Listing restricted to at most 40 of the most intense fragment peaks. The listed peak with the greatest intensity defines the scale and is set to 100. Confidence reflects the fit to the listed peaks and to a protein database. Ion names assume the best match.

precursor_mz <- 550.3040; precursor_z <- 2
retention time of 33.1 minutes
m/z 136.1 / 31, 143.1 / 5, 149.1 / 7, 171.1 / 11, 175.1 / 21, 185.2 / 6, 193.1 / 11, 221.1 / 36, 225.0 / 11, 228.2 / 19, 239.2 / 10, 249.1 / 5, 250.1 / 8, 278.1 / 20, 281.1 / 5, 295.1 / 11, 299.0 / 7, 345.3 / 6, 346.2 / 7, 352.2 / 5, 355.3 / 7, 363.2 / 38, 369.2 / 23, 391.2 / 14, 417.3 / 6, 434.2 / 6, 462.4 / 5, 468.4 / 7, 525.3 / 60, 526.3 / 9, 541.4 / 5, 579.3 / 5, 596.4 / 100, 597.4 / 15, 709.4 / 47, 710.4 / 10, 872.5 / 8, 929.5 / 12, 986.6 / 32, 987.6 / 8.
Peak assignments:
175.1: y1 +R
369.2: y3 +GH
468.4: y4 +V
525.3: y5 +G
596.4: y6 +A
299.0: y6++
709.4: y7 +L
355.3: y7++
872.5: y8 +Y
929.5: y9 +G
986.6: y10 +G
171.1: b2 +LG
228.2: b3 +G
391.2: b4 +Y
295.1: y2-NH3
352.2: y3-NH3
579.3: y6-NH3
143.1: a2
363.2: a4
541.4: precursor-H2O++
136.1: immonium Y
526.3: y5 iso1
597.4: y6 iso1
710.4: y7 iso1
987.6: y10 iso1
Possible identities:
- LGGYLAGVGHR: 99%
Modifications: none; Bonds covered: 9 of 10; Neutral mass: 1098.593 Da; Order not shown by the fragments: G9-H10

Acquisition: Sample organism: Mycolicibacterium smegmatis. Sample conditions: material: whole cells; medium: Middlebrook 7H9; time: mid-exponential phase (OD600 0.8); genotype: wild type. Enzymatic digestion was performed using trypsin. Spectra were acquired on Orbitrap Fusion. Fragment masses are of low resolution, good to about 0.5 m/z.